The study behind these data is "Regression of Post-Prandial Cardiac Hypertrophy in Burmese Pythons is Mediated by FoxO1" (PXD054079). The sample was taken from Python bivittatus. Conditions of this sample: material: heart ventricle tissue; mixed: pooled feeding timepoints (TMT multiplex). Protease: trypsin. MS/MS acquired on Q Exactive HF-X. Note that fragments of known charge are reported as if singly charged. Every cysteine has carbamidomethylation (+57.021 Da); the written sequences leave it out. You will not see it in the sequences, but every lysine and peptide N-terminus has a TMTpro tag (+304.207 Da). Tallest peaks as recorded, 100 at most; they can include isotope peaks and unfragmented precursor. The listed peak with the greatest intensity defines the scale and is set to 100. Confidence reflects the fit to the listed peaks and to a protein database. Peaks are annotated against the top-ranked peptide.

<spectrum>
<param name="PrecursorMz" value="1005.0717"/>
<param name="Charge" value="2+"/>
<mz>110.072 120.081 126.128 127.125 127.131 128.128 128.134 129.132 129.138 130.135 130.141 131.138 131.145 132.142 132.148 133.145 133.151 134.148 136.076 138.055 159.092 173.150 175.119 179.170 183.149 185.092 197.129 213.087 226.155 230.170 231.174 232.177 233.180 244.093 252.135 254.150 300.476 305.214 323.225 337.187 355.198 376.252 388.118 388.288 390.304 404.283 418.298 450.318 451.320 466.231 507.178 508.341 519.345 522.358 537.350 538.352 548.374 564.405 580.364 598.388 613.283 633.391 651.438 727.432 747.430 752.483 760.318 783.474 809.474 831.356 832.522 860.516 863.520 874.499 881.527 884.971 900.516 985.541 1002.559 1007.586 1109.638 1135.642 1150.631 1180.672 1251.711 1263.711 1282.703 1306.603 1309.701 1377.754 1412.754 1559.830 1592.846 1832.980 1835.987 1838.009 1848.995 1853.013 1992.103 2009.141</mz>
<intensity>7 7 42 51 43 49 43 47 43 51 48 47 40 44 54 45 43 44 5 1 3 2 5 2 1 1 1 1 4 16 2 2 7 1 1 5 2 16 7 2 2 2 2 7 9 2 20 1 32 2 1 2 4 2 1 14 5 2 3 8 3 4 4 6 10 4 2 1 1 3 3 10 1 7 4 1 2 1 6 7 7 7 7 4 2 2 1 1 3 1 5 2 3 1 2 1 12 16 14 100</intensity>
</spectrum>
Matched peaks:
immonium F	120.081
tag reporter	126.128
tag reporter	127.125
tag reporter	127.131
tag reporter	128.128
tag reporter	128.134
tag reporter	129.132
tag reporter	129.138
tag reporter	130.135
tag reporter	130.141
tag reporter	131.138
tag reporter	131.145
tag reporter	132.142
tag reporter	132.148
tag reporter	133.145
tag reporter	133.151
tag reporter	134.148
tag ion	305.214
a(1)	390.304
b(1)	418.298
y(1)	451.320
b(2)	519.345
y(2)	598.388
b(3)	633.391
y(3)	727.432
b(4)	747.430
a(5)	832.522
b(5)	860.516
y(4)	874.499
y(5)	1002.559
b(6)	1007.586
b(7)	1135.642
b(8)	1282.703
precursor	2009.141
Suggested sequence: ITNNLFQFEFK
Estimated probability: 99%
Other possibilities: none close
Error: +0.5 ppm | Explained intensity: 81% | Measured neutral mass: 2008.129 Da | Order not fixed by the main ion series: none